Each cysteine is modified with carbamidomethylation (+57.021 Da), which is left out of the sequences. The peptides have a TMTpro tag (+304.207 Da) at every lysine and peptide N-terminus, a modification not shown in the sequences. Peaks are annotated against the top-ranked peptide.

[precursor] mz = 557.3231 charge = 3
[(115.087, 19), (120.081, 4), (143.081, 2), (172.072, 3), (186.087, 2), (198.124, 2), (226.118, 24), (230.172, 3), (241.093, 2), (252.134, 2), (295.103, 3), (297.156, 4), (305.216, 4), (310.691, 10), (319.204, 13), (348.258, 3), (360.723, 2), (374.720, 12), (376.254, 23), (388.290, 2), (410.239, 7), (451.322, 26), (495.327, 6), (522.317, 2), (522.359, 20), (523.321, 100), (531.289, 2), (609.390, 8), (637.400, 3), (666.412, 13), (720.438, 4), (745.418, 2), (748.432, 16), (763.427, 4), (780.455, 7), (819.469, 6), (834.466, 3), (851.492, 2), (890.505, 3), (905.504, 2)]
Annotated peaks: {"451.322": "y1+ +K", "522.359": "y2+ +A", "609.390": "y3+ +S", "666.412": "y4+ +G", "780.455": "y5+ +N", "851.492": "y6+ +A", "376.254": "b1+ +A", "523.321": "b2+ +F", "748.432": "b4+ +PQ", "819.469": "b5+ +A", "890.505": "b6+ +A", "763.427": "y5-NH3+", "834.466": "y6-NH3+", "905.504": "y7-NH3+", "348.258": "a1+", "495.327": "a2+", "720.438": "a4+", "115.087": "int. AA-CO", "143.081": "int. AA", "172.072": "int. NG", "186.087": "int. AN", "198.124": "int. PQ-CO", "226.118": "int. PQ", "297.156": "int. PQA", "120.081": "immonium F", "305.216": "tag ion"}
First choice: AFPQAANGSAK
Estimated confidence: confident
Modifications: only the fixed ones
Monoisotopic mass: 1668.9444 Da
Intensity explained: 83%
Bond coverage: 9 of 10
Precursor neutral mass: 1668.947 Da
Order taken from the database: P3-Q4

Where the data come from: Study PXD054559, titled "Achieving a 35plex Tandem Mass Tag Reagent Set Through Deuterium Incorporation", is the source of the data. This one is from Homo sapiens. The sample: material: cells. The proteins underwent trypsin digestion. These are HCD spectra.